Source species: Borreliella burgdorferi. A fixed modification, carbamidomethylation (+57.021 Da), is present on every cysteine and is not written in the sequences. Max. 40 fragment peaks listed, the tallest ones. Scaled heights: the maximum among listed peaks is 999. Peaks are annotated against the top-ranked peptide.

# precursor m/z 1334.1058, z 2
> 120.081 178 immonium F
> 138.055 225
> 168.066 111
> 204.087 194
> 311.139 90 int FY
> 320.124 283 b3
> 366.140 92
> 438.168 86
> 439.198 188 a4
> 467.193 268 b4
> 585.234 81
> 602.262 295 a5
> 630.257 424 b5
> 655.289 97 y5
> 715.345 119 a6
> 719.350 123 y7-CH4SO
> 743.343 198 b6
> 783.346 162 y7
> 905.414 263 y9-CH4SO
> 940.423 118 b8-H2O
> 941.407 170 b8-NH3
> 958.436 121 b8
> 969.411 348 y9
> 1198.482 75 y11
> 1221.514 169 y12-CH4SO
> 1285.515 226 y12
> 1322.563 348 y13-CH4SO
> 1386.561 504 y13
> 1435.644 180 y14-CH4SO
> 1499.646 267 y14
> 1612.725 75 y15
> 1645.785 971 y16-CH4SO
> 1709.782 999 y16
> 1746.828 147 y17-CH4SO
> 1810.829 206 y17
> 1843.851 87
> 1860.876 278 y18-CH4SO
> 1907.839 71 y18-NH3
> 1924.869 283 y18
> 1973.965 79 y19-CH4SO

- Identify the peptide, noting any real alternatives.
  - N(+0.98)GFFYINTPIITSNDGEGAGEM(+15.99)FR (0.99)

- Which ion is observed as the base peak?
  m/z 1709.782 represents y16, namely the last 16 residues (PIITSNDGEGAGEMFR), charge 1+.

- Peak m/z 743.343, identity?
  Ion b6 is the peak at m/z 743.343: the first 6 residues (NGFFYI), charge 1+.

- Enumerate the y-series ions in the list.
  y5, y7, y9, y11, y12, y13, y14, y15, y16, y17 and y18.

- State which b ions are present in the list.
  b3, b4, b5, b6 and b8.